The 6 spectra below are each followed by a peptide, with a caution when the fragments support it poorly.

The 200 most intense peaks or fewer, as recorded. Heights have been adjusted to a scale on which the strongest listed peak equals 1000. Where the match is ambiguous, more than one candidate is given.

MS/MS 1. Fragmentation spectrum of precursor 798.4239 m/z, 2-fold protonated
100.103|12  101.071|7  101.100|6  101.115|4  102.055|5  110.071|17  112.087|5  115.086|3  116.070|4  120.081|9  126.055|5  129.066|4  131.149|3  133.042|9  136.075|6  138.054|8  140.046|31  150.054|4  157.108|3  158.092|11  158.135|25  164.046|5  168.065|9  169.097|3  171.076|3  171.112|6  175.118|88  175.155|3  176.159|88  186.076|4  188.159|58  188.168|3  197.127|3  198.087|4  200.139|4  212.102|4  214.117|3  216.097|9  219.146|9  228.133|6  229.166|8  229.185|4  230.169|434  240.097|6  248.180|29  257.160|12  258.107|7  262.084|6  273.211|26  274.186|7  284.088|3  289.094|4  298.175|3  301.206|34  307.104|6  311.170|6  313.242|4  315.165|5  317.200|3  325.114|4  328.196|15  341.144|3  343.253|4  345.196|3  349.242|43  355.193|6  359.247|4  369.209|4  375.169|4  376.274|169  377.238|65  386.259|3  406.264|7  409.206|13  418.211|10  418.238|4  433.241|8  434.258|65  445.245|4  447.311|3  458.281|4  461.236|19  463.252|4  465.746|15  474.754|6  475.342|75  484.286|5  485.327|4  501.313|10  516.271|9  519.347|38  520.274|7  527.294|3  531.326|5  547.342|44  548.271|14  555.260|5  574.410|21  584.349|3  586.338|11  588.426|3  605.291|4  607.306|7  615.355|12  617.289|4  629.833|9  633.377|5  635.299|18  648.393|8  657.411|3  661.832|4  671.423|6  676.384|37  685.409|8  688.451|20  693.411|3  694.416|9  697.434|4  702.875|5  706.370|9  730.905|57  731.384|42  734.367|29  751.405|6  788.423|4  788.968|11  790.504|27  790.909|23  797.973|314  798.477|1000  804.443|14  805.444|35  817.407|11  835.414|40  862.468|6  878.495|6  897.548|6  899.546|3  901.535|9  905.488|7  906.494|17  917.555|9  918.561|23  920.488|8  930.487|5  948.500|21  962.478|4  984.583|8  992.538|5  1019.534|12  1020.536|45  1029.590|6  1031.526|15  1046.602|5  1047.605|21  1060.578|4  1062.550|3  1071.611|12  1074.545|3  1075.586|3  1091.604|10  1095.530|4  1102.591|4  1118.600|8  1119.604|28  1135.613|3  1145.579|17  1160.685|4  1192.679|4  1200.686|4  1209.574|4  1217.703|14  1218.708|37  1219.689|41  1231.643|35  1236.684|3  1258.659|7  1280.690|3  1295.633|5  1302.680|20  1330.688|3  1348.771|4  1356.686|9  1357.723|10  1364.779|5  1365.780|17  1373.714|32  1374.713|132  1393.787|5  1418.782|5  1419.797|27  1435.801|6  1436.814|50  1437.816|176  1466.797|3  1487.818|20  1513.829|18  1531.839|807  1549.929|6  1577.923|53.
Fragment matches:
y1 +R 175.118
y2 +V 274.186
y4 +NL 501.313
y10 1135.613
y11 +C[Carbamidomethyl] 1295.633
b1 +[TMT6plex]-A 301.206
b2 +C[Carbamidomethyl] 461.236
b3 +S 548.271
b4 +S 635.299
b5 +V 734.367
b6 +T 835.414
b7 +L 948.500
b8 +M[Oxidation] 1095.530
b9 +N 1209.574
y1-18 157.108
y1-17 158.092
y2-17 257.160
y4-17 484.286
y5-64 584.349
y6-64 697.434
y7-64 798.477
y8-64 897.548
y9-64 984.583
y10-64 1071.611
y11-64 1231.643
b4-18 617.289
b6-18 817.407
b7-18 930.487
b9-64 1145.579
b10-64 1258.659
b11-64 1357.723
a1 273.211
a2 433.241
a3 520.274
a4 607.306
a5 706.370
immonium R-17 112.087
immonium C(cam) 133.042
whole tag 230.169
reporter ion 131.149
Leading candidate: [TMT6plex]-AC[Carbamidomethyl]SSVTLM[Oxidation]NLVR (prob. 0.90)

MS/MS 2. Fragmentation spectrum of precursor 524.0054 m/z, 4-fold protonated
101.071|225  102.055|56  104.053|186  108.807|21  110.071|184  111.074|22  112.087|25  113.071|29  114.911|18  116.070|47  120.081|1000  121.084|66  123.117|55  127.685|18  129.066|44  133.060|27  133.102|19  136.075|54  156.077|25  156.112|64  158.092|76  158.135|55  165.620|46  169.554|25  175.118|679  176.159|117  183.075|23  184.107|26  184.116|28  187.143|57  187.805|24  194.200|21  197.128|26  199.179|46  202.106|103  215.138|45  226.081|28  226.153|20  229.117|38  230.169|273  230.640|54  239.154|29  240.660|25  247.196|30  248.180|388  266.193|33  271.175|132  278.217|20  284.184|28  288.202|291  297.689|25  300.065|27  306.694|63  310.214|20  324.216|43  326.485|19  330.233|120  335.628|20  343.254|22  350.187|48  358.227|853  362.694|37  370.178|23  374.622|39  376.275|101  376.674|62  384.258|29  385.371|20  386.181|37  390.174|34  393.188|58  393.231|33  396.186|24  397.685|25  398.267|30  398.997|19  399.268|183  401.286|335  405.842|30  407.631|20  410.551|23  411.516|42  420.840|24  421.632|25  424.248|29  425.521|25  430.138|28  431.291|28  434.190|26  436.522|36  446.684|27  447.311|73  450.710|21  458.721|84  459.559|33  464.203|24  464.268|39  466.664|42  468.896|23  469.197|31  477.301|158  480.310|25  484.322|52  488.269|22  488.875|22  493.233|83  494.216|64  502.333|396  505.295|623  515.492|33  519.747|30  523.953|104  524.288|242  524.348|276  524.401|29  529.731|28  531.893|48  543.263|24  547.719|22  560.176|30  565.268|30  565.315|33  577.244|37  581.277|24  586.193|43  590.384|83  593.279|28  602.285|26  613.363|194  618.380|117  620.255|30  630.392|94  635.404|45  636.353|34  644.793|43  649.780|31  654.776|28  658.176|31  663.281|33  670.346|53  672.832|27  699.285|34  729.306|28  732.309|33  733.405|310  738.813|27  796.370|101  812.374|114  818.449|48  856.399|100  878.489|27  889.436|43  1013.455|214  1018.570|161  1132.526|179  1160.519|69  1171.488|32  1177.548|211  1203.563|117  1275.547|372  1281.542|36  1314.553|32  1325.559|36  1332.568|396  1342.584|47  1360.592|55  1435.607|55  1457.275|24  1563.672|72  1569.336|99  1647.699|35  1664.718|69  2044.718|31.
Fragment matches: -
Leading candidate: no peptide assigned

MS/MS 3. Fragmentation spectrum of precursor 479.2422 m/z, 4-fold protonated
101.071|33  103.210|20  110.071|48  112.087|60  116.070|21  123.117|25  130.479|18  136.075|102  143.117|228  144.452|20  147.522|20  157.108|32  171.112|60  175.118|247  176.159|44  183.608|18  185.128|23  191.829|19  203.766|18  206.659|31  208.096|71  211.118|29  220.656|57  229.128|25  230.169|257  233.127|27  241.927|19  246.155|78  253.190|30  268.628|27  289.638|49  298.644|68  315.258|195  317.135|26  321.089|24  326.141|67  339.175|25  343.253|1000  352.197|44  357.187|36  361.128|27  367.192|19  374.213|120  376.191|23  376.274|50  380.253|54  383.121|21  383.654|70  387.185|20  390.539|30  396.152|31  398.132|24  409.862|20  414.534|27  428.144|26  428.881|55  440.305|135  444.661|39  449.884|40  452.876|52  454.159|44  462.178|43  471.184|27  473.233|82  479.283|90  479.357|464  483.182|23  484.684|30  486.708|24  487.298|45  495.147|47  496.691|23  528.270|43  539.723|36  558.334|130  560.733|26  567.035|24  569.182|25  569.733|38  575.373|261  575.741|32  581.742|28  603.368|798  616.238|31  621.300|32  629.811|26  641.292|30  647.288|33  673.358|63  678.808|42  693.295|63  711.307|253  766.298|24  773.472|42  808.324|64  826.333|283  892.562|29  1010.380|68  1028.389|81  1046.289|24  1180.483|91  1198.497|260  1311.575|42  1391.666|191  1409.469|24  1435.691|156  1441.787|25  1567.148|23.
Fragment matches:
y1 +R 175.118
y2 +A 246.155
y3 +Q 374.213
y4 +L 487.298
y5 +A 558.334
y6 +D 673.358
y7 +D[Cation:Ca] 826.333
y8^2+ +D 471.184
y9 +S 1028.389
y11 +GL 1198.497
y12 +I 1311.575
b1 +[TMT6plex]-L 343.253
b2 +P 440.305
b3 +Y 603.368
b5 +IG 773.472
y1-18 157.108
y2-17 229.128
y3-17 357.187
y7-18 808.324
y8-18^2+ 462.178
y9-18 1010.380
y11-18 1180.483
y12-18^2+ 647.288
a1 315.258
a3 575.373
internal IG-28 143.117
internal IG 171.112
internal AL 185.128
immonium Q 101.071
immonium R-17 112.087
immonium Y 136.075
whole tag 230.169
Leading candidate: [TMT6plex]-LPYIGLSDDDALQAR and a calcium ion in place of two protons (+37.947 Da), position not fixed by the fragments (prob. 0.90)

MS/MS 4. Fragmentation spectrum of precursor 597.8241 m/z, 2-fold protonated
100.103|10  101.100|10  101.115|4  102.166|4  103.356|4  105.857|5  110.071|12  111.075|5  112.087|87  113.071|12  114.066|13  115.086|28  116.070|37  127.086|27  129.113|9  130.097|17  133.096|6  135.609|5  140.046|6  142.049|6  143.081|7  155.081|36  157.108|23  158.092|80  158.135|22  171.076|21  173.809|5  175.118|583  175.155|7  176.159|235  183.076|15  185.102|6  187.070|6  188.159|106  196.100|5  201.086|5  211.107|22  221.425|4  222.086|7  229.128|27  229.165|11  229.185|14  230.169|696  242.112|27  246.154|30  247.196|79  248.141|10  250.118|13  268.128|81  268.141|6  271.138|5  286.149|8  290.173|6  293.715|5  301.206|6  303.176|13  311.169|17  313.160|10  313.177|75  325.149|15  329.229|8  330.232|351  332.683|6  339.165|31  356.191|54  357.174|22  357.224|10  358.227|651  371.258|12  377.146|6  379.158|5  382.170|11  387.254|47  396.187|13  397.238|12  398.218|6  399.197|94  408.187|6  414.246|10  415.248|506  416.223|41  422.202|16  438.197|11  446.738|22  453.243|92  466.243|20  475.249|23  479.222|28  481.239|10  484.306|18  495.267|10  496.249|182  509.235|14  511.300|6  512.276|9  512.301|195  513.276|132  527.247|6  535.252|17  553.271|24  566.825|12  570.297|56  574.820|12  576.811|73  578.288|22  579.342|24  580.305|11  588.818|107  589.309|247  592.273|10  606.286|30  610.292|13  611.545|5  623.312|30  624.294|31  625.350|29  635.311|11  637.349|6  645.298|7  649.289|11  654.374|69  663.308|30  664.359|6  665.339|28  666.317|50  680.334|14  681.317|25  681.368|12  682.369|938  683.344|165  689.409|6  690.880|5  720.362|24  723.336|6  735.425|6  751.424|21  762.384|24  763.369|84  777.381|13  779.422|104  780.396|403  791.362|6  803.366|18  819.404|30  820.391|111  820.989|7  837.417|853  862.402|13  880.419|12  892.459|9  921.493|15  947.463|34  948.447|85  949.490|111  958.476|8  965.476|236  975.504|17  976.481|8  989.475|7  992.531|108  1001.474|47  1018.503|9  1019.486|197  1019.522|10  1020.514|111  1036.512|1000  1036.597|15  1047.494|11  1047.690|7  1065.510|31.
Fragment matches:
y1 +R 175.118
y2 +A 246.154
y3 +G 303.176
y4 +P[Oxidation] 416.223
y5 +P 513.276
y6 +G 570.297
y7 +P[Oxidation] 683.344
y8 +P 780.396
y9 +G 837.417
b1 +[TMT6plex]-Q 358.227
b2 +G 415.248
b3 +P 512.301
b4 +P[Oxidation] 625.350
b5 +G 682.369
b6 +P 779.422
b8 +P[Oxidation]G 949.490
y1-18 157.108
y1-17 158.092
y2-17 229.128
y3-17 286.149
y4-17 399.197
y5-17 496.249
y6-17 553.271
y7-17 666.317
y8-17 763.369
y9-17 820.391
b2-18 397.238
b2-17 398.218
b5-18 664.359
b5-17 665.339
a1 330.232
a2 387.254
a3 484.306
a5 654.374
a6 751.424
a8 921.493
parent-18^2+ 588.818
parent-17^2+ 589.309
internal GP-28 127.086
internal P[Oxidation]G-28 143.081
internal GP 155.081
internal P[Oxidation]G 171.076
internal PP[Oxidation] 211.107
internal P[Oxidation]GA 242.112
internal GPP[Oxidation] 268.128
internal GPP[Oxidation]G 325.149
internal PP[Oxidation]GA 339.165
internal P[Oxidation]GPP[Oxidation]G 438.197
internal P[Oxidation]GPP[Oxidation]GA 509.235
internal PP[Oxidation]GPP[Oxidation]G 535.252
immonium R-17 112.087
immonium R 129.113
whole tag 230.169
Leading candidate: [TMT6plex]-QGPP[Oxidation]GPP[Oxidation]GAR (prob. 0.90)

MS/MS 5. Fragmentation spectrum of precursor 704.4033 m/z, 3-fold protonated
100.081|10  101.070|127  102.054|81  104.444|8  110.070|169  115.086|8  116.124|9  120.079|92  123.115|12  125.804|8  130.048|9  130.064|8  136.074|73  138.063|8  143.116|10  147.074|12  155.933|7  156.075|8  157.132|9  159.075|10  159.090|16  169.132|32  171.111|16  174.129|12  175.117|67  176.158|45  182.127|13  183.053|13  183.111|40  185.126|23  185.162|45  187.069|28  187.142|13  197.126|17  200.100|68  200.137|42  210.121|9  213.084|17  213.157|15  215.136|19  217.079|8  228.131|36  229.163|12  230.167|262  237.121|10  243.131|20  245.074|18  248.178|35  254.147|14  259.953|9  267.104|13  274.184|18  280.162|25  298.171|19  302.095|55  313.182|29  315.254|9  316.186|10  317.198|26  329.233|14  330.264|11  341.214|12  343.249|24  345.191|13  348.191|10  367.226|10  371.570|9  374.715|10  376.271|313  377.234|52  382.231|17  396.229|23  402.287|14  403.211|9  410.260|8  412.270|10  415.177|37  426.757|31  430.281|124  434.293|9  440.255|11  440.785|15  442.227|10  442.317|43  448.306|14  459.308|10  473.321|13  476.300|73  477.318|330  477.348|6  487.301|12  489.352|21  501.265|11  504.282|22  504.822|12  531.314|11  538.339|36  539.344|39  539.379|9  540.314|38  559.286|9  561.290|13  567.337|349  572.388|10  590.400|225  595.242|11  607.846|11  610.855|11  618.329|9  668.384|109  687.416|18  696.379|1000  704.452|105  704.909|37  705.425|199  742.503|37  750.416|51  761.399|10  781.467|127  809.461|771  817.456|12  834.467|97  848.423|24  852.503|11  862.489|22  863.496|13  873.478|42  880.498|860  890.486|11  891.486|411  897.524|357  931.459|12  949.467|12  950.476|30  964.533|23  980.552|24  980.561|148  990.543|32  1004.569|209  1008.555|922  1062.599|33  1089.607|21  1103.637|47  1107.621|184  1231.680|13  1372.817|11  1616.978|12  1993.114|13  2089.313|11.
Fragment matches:
y1 +K[TMT6plex] 376.271
y2 +T 477.318
y3 +L 590.400
y5 +ED 834.467
y6 +G 891.486
y7 +L 1004.569
y8 +V 1103.637
b1 +[TMT6plex]-S 317.198
b2 +I 430.281
b3 +H 567.337
b4 +E 696.379
b5 +L 809.461
b6 +A 880.498
b7 +Q 1008.555
b8 +V 1107.621
b9^2+ +L 610.855
b12^2+ +GED 761.399
y2-18 459.308
y3-18 572.388
y4-18 687.416
y6-18 873.478
b2-18 412.270
b5-18^2+ 396.229
b6-18 862.489
b7-18 990.543
b8-18 1089.607
a2 402.287
a3 539.344
a4 668.384
a5 781.467
a6 852.503
a7 980.561
internal LG-28 143.116
internal LA-28 157.132
internal GE-28 159.075
internal LG 171.111
internal LA 185.126
internal VL-28 185.162
internal GE 187.069
internal LT-28 187.142
internal LT-18 197.126
internal AQ 200.100
internal QV-28 200.137
internal VL 213.157
internal LT 215.136
internal ED-28 217.079
internal QV 228.131
internal EL 243.131
internal ED 245.074
internal HE 267.104
internal GED 302.095
internal LAQ 313.182
internal QVL 341.214
internal LGED 415.177
internal ELAQ 442.227
immonium Q 101.070
immonium E 102.054
immonium H 110.070
whole tag 230.167
b6-18 isotope 863.496
Leading candidate: [TMT6plex]-SIHELAQVLGEDLTK[TMT6plex] (prob. 0.99)

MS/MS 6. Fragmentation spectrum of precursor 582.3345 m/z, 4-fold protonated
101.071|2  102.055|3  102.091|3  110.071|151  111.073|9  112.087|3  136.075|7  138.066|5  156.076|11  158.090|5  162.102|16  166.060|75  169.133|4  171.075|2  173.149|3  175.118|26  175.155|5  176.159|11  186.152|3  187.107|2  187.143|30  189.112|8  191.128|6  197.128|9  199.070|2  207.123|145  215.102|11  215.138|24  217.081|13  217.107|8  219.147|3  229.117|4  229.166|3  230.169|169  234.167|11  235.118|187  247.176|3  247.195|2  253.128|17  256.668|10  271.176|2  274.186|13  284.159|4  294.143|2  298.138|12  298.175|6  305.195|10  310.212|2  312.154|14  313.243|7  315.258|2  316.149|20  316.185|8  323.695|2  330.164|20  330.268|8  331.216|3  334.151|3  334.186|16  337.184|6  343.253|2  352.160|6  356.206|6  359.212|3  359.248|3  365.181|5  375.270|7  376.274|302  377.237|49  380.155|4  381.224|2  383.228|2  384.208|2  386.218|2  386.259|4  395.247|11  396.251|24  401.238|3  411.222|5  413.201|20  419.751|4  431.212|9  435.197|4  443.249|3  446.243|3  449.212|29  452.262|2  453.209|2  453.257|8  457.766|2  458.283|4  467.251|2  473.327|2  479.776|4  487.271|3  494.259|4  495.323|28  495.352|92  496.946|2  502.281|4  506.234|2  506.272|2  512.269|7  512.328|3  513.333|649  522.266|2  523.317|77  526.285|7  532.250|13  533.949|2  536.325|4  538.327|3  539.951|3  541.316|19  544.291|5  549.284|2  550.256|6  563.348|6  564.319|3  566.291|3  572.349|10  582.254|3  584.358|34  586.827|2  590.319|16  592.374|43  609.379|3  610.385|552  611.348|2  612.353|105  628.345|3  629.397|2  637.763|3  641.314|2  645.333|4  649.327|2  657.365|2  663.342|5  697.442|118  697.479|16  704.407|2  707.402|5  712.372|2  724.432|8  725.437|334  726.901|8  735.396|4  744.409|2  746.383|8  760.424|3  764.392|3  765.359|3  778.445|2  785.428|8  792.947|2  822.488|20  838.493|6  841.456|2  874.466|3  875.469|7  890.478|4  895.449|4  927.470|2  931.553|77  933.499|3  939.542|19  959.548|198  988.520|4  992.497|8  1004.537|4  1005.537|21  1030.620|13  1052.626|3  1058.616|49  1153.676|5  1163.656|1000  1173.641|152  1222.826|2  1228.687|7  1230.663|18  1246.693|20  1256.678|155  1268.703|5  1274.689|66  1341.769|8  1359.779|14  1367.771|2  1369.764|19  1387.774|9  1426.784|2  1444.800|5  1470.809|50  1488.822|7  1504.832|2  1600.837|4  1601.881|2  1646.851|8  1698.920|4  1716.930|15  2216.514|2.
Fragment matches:
y1 +K[TMT6plex] 376.274
y2 +H 513.333
y3 +P 610.385
y5 +ID 838.493
y5^2+ 419.751
y6 +T 939.542
y7 +I 1052.626
y8 +T 1153.676
y9 +D 1268.703
y10 +V 1367.771
y11 +H 1504.832
y11^3+ 502.281
b3 +[TMT6plex]-Q[Ammonia-loss]LS 541.316
b4 +A 612.353
b5 +I 725.437
b6 +P 822.488
b7 +H 959.548
b8 +V 1058.616
b9 +D 1173.641
b10 +T 1274.689
b11 +I 1387.774
b12 +T 1488.822
b14 +ID 1716.930
y1-17 359.248
y2-18 495.323
y3-18 592.374
y4-18 707.402
y11-17^2+ 744.409
b10-18 1256.678
b11-18 1369.764
b12-18 1470.809
b13-17^2+ 792.947
b14-18 1698.920
a4 584.358
a5 697.442
a7 931.553
a8 1030.620
a10 1246.693
a11 1359.779
parent^2+ 1163.656
internal VD-28 187.107
internal TI-28 187.143
internal TI-18 197.128
internal DT-18 199.070
internal PH-28 207.123
internal VD 215.102
internal TI 215.138
internal DT 217.081
internal ID 229.117
internal PH 235.118
internal VDT-18 298.138
internal TIT-18 298.175
internal DTI-18 312.154
internal VDT 316.149
internal TIT 316.185
internal DTI 330.164
internal PHV 334.186
internal HVD 352.160
internal DTIT 431.212
internal ITID 443.249
internal PHVD 449.212
internal HVDT 453.209
internal PHVDT 550.256
internal PHVDTI 663.342
immonium H 110.071
whole tag 230.169
immonium H isotope 111.073
Leading candidate: [TMT6plex]-Q[Ammonia-loss]LSAIPHVDTITIDPHK[TMT6plex] (prob. 0.70)

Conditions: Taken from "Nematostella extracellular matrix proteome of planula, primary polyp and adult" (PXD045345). Sample: Nematostella vectensis. For digestion, trypsin was used. MS instrument: Q Exactive.